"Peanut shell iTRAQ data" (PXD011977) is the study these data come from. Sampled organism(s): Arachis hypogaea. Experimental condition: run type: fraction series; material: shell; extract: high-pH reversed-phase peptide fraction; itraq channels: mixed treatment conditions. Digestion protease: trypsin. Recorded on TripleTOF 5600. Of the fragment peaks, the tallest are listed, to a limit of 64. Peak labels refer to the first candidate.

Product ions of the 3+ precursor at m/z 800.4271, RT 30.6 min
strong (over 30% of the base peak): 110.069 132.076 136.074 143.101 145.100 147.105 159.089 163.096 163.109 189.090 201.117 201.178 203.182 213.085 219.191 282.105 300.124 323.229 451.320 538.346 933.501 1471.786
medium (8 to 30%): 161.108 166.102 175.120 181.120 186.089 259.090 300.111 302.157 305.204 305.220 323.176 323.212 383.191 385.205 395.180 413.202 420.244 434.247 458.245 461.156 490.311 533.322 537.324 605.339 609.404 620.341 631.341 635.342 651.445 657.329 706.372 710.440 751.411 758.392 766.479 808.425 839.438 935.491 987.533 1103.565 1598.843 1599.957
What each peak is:
  451.32 y1 +K(+304.21)
  538.35 y2 +S
  710.44 y4 +TA
  605.34 b5^2
  1471.79 b7 +FD
  420.24 y5-H2O^2
Call: (+304.21)-K(+304.21)LEDDFDAFTASK(+304.21)
Confidence: strong
Molecular formula: C87[13C]21H171N24[15N]3O33; Theoretical neutral mass: 2398.3148 Da; Error: -23.0 ppm; Share of listed intensity explained: 12%; Backbone bonds with an ion: 5 of 12; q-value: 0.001; Organism: Arachis hypogaea; Residues the ladder does not order: K1-D5, F6-D7, A8-F9, T10-A11